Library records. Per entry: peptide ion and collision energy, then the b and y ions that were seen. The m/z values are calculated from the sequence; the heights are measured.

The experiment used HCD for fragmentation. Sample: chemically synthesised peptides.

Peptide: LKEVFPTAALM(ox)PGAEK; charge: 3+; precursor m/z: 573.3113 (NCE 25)
productMz:501.2667 | i:100 | ann:y5
productMz:648.3021 | i:39 | ann:y6
productMz:551.2841 | i:27 | ann:y11²⁺
productMz:761.3862 | i:25 | ann:y7
productMz:381.1967 | i:23 | ann:y7²⁺
productMz:617.3657 | i:21 | ann:b5
productMz:479.2738 | i:19 | ann:b9²⁺
productMz:832.4233 | i:19 | ann:y8
productMz:443.7553 | i:16 | ann:b8²⁺
productMz:416.7153 | i:15 | ann:y8²⁺
productMz:957.5404 | i:15 | ann:b9
productMz:903.4604 | i:14 | ann:y9
productMz:251.1370 | i:11 | ann:y5²⁺
productMz:886.5033 | i:10 | ann:b8
productMz:242.1863 | i:9 | ann:b2
productMz:324.6547 | i:9 | ann:y6²⁺
productMz:408.2367 | i:9 | ann:b7²⁺
productMz:452.2339 | i:8 | ann:y9²⁺
productMz:357.7129 | i:7 | ann:b6²⁺
productMz:470.2973 | i:7 | ann:b4
productMz:609.3336 | i:7 | ann:b11²⁺
productMz:624.8183 | i:7 | ann:y12²⁺
productMz:535.8159 | i:6 | ann:b10²⁺
productMz:815.4662 | i:6 | ann:b7
productMz:1004.5081 | i:4 | ann:y10
productMz:1070.6245 | i:4 | ann:b10
productMz:147.1128 | i:3 | ann:y1
productMz:276.1554 | i:3 | ann:y2
productMz:371.2289 | i:3 | ann:b3
productMz:404.2140 | i:3 | ann:y4
productMz:347.1925 | i:2 | ann:y3
productMz:1101.5609 | i:1 | ann:y11

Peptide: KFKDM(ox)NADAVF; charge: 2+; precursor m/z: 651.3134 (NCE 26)
productMz:568.7739 | i:100 | ann:b10²⁺
productMz:519.2397 | i:72 | ann:b9²⁺
productMz:483.7211 | i:19 | ann:b8²⁺
productMz:1037.4720 | i:19 | ann:b9
productMz:166.0863 | i:18 | ann:y1
productMz:265.1547 | i:18 | ann:y2
productMz:1136.5405 | i:8 | ann:b10
productMz:966.4349 | i:7 | ann:b8
productMz:276.1707 | i:4 | ann:b2
productMz:426.2076 | i:4 | ann:b7²⁺
productMz:851.4080 | i:4 | ann:b7
productMz:404.2656 | i:3 | ann:b3
productMz:336.1918 | i:2 | ann:y3
productMz:666.3279 | i:2 | ann:b5
productMz:780.3709 | i:2 | ann:b6
productMz:1173.5245 | i:2 | ann:y10

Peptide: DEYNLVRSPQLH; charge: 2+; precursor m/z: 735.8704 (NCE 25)
productMz:156.0768 | i:100 | ann:y1
productMz:1315.6641 | i:75 | ann:b11
productMz:613.8356 | i:35 | ann:y10²⁺
productMz:678.3569 | i:28 | ann:y11²⁺
productMz:269.1608 | i:27 | ann:y2
productMz:1202.5801 | i:27 | ann:b10
productMz:737.4053 | i:25 | ann:y6
productMz:836.4737 | i:25 | ann:y7
productMz:977.4687 | i:16 | ann:b8
productMz:494.2722 | i:14 | ann:y4
productMz:581.3042 | i:14 | ann:y5
productMz:635.2672 | i:14 | ann:b5
productMz:890.4366 | i:14 | ann:b7
productMz:245.0768 | i:13 | ann:b2
productMz:522.1830 | i:11 | ann:b4
productMz:601.7936 | i:10 | ann:b10²⁺
productMz:949.5578 | i:9 | ann:y8
productMz:1063.6007 | i:9 | ann:y9
productMz:532.3040 | i:8 | ann:y9²⁺
productMz:658.3357 | i:8 | ann:b11²⁺
productMz:408.1401 | i:6 | ann:b3
productMz:734.3356 | i:5 | ann:b6
productMz:1226.6641 | i:3 | ann:y10
productMz:397.2194 | i:2 | ann:y3
productMz:475.2825 | i:2 | ann:y8²⁺
productMz:1074.5215 | i:2 | ann:b9

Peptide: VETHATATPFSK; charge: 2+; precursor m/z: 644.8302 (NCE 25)
productMz:530.7747 | i:100 | ann:y10²⁺
productMz:480.2509 | i:40 | ann:y9²⁺
productMz:822.4356 | i:39 | ann:y8
productMz:751.3985 | i:37 | ann:y7
productMz:478.2660 | i:31 | ann:y4
productMz:538.2620 | i:27 | ann:b5
productMz:467.2249 | i:18 | ann:b4
productMz:811.3945 | i:18 | ann:b8
productMz:234.1448 | i:16 | ann:y2
productMz:595.2960 | i:16 | ann:y11²⁺
productMz:229.1183 | i:13 | ann:b2
productMz:650.3508 | i:12 | ann:y6
productMz:1060.5422 | i:10 | ann:y10
productMz:579.3137 | i:9 | ann:y5
productMz:639.3097 | i:9 | ann:b6
productMz:959.4945 | i:9 | ann:y9
productMz:710.3468 | i:8 | ann:b7
productMz:147.1128 | i:7 | ann:y1
productMz:1055.5156 | i:7 | ann:b10
productMz:330.1660 | i:5 | ann:b3
productMz:1142.5476 | i:4 | ann:b11
productMz:381.2133 | i:2 | ann:y3
productMz:454.7273 | i:2 | ann:b9²⁺
productMz:571.7775 | i:2 | ann:b11²⁺

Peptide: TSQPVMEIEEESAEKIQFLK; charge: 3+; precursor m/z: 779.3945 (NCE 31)
productMz:1010.5190 | i:100 | ann:y17²⁺
productMz:912.4584 | i:59 | ann:y15²⁺
productMz:147.1128 | i:33 | ann:y1
productMz:189.0870 | i:32 | ann:b2
productMz:407.2653 | i:31 | ann:y3
productMz:782.4169 | i:27 | ann:y13²⁺
productMz:846.9382 | i:27 | ann:y14²⁺
productMz:260.1969 | i:25 | ann:y2
productMz:535.3239 | i:23 | ann:y4
productMz:648.4079 | i:22 | ann:y5
productMz:1450.7424 | i:22 | ann:y12
productMz:776.5029 | i:19 | ann:y6
productMz:961.9926 | i:19 | ann:y16²⁺
productMz:976.5826 | i:19 | ann:y8
productMz:317.1456 | i:17 | ann:b3
productMz:905.5455 | i:17 | ann:y7
productMz:1192.6572 | i:17 | ann:y10
productMz:1321.6998 | i:17 | ann:y11
productMz:725.8748 | i:12 | ann:y12²⁺
productMz:661.3535 | i:9 | ann:y11²⁺
productMz:532.3110 | i:5 | ann:y9²⁺
productMz:1563.8264 | i:5 | ann:y13
productMz:414.1983 | i:4 | ann:b4
productMz:1038.9933 | i:4 | ann:b18²⁺
productMz:596.8323 | i:2 | ann:y10²⁺

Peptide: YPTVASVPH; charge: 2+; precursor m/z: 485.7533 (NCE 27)
productMz:404.2216 | i:100 | ann:y8²⁺
productMz:253.1295 | i:81 | ann:y2
productMz:510.2671 | i:41 | ann:y5
productMz:710.3832 | i:33 | ann:y7
productMz:609.3355 | i:23 | ann:y6
productMz:156.0768 | i:21 | ann:y1
productMz:261.1234 | i:19 | ann:b2
productMz:439.2299 | i:12 | ann:y4
productMz:362.1711 | i:9 | ann:b3
productMz:807.4359 | i:8 | ann:y8
productMz:461.2395 | i:4 | ann:b4
productMz:352.1979 | i:3 | ann:y3
productMz:718.3770 | i:3 | ann:b7
productMz:305.1714 | i:2 | ann:y6²⁺
productMz:355.6952 | i:2 | ann:y7²⁺
productMz:532.2766 | i:2 | ann:b5
productMz:619.3086 | i:2 | ann:b6

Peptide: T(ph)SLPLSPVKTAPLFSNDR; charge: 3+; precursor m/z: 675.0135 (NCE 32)
productMz:821.4516 | i:100 | ann:y15²⁺
productMz:848.4261 | i:79 | ann:y7
productMz:716.3832 | i:31 | ann:y13²⁺
productMz:638.2892 | i:28 | ann:y5
productMz:672.8671 | i:23 | ann:y12²⁺
productMz:424.7167 | i:22 | ann:y7²⁺
productMz:1020.5109 | i:22 | ann:y9
productMz:574.8066 | i:16 | ann:y10²⁺
productMz:919.4632 | i:13 | ann:y8
productMz:751.3734 | i:10 | ann:y6
productMz:491.2209 | i:9 | ann:y4
productMz:772.9252 | i:9 | ann:y14²⁺
productMz:1148.6058 | i:9 | ann:y10
productMz:382.1374 | i:8 | ann:b3
productMz:175.1190 | i:7 | ann:y1
productMz:921.5096 | i:6 | ann:y17²⁺
productMz:877.9936 | i:4 | ann:y16²⁺
productMz:1344.7271 | i:4 | ann:y12
productMz:269.0533 | i:2 | ann:b2

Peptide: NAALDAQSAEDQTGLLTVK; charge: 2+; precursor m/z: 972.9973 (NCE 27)
productMz:257.1244 | i:100 | ann:b3
productMz:1261.6635 | i:87 | ann:y12
productMz:186.0873 | i:51 | ann:b2
productMz:1174.6313 | i:45 | ann:y11
productMz:1575.7860 | i:44 | ann:y15
productMz:1103.5942 | i:40 | ann:y10
productMz:347.2289 | i:37 | ann:y3
productMz:1460.7592 | i:37 | ann:y14
productMz:1389.7220 | i:32 | ann:y13
productMz:974.5517 | i:24 | ann:y9
productMz:556.2725 | i:22 | ann:b6
productMz:370.2085 | i:21 | ann:b4
productMz:460.3130 | i:21 | ann:y4
productMz:485.2354 | i:19 | ann:b5
productMz:684.3311 | i:18 | ann:b7
productMz:1688.8701 | i:16 | ann:y16
productMz:630.4185 | i:15 | ann:y6
productMz:731.4662 | i:15 | ann:y7
productMz:246.1812 | i:14 | ann:y2
productMz:771.3632 | i:12 | ann:b8
productMz:147.1128 | i:11 | ann:y1
productMz:859.5247 | i:11 | ann:y8
productMz:844.9387 | i:9 | ann:y16²⁺
productMz:695.3646 | i:4 | ann:y13²⁺
productMz:730.8832 | i:4 | ann:y14²⁺
productMz:880.4573 | i:4 | ann:y17²⁺
productMz:971.4429 | i:4 | ann:b10

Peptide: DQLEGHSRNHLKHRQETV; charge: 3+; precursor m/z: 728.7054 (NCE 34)
productMz:244.0928 | i:100 | ann:b2
productMz:914.4697 | i:85 | ann:y15²⁺
productMz:849.9484 | i:69 | ann:y14²⁺
productMz:971.0117 | i:57 | ann:y16²⁺
productMz:769.3951 | i:38 | ann:y6
productMz:587.7711 | i:35 | ann:b10²⁺
productMz:897.4901 | i:35 | ann:y7
productMz:752.9082 | i:29 | ann:y12²⁺
productMz:357.1768 | i:23 | ann:b3
productMz:821.4377 | i:19 | ann:y13²⁺
productMz:644.3130 | i:14 | ann:b11²⁺
productMz:632.3362 | i:13 | ann:y5
productMz:708.3605 | i:13 | ann:b12²⁺
productMz:709.3922 | i:11 | ann:y11²⁺
productMz:110.0706 | i:7 | ann:imm(H)
productMz:505.7907 | i:7 | ann:y8²⁺
productMz:1010.5742 | i:7 | ann:y8
productMz:519.2416 | i:6 | ann:b9²⁺

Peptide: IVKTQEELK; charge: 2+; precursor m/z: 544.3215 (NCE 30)
productMz:438.2453 | i:100 | ann:y7²⁺
productMz:875.4833 | i:96 | ann:y7
productMz:747.3883 | i:63 | ann:y6
productMz:147.1128 | i:37 | ann:y1
productMz:487.7795 | i:35 | ann:y8²⁺
productMz:213.1598 | i:25 | ann:b2
productMz:260.1969 | i:22 | ann:y2
productMz:974.5517 | i:15 | ann:y8
productMz:646.3406 | i:13 | ann:y5
productMz:828.4462 | i:9 | ann:b7
productMz:941.5302 | i:5 | ann:b8
productMz:389.2395 | i:3 | ann:y3
productMz:518.2820 | i:3 | ann:y4

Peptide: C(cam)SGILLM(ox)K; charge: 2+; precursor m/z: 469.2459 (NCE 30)
productMz:147.1128 | i:100 | ann:y1
productMz:690.4219 | i:92 | ann:y6
productMz:520.3163 | i:88 | ann:y4
productMz:294.1482 | i:81 | ann:y2
productMz:305.0914 | i:66 | ann:b3
productMz:407.2323 | i:62 | ann:y3
productMz:248.0699 | i:49 | ann:b2
productMz:777.4539 | i:49 | ann:y7
productMz:633.4004 | i:20 | ann:y5
productMz:418.1755 | i:11 | ann:b4
productMz:531.2595 | i:10 | ann:b5

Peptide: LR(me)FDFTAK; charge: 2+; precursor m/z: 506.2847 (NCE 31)
productMz:546.3035 | i:100 | ann:b4
productMz:147.1128 | i:90 | ann:y1
productMz:865.4567 | i:83 | ann:b7
productMz:794.4196 | i:74 | ann:b6
productMz:218.1499 | i:62 | ann:y2
productMz:693.3719 | i:51 | ann:b5
productMz:466.2660 | i:31 | ann:y4
productMz:728.3614 | i:15 | ann:y6
productMz:319.1976 | i:12 | ann:y3
productMz:397.7134 | i:10 | ann:b6²⁺
productMz:284.2081 | i:5 | ann:b2
productMz:273.6554 | i:3 | ann:b4²⁺
productMz:433.2320 | i:3 | ann:b7²⁺
productMz:431.2765 | i:2 | ann:b3
productMz:449.7427 | i:2 | ann:y7²⁺
productMz:581.2930 | i:2 | ann:y5